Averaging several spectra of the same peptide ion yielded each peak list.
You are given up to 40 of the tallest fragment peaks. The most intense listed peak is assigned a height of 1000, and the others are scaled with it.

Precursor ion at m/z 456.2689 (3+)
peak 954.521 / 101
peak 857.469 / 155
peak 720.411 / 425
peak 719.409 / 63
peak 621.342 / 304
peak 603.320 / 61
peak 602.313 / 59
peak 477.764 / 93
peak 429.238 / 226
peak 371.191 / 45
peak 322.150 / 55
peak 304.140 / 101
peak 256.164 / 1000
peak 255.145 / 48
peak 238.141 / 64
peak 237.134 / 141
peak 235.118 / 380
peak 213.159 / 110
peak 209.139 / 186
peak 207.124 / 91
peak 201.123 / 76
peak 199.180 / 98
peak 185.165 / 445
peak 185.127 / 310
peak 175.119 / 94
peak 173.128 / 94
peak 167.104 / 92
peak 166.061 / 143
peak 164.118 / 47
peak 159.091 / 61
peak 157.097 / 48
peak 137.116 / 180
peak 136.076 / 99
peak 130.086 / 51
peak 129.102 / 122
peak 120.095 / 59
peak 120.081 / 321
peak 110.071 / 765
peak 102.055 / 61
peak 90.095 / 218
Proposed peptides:
* VLISPHVNK[Label:13C(6)15N(2)]DAR[Label:13C(6)15N(4)] (almost certain, 99%)
Matched intensity: 72% | Protein: Small ribosomal subunit protein uS10 (rpsJ, P0A7R5) | Protein's organism: Escherichia coli | Residues the ladder does not order: V1-L2, I3-S4, N8-K9
Ion assignments: 185.13 [y(1)]; 256.16 [y(2)]; 371.19 [y(3)]; 621.34 [y(5)]; 720.41 [y(6)]; 857.47 [y(7)]; 429.24 [y(7)(2+)]; 954.52 [y(8)]; 477.76 [y(8)(2+)]; 213.16 [b(2)]; 185.17 [a(2)]; 173.13 [IS-28 internal]; 201.12 [IS internal]; 207.12 [PH-28 internal]; 209.14 [HV-28 internal]; 235.12 [PH internal]; 237.13 [HV internal]; 304.14 [SPH-18 internal]; 322.15 [SPH internal]; 110.07 [immonium H]

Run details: The specimen is from Escherichia coli. Fragmentation was carried out by HCD.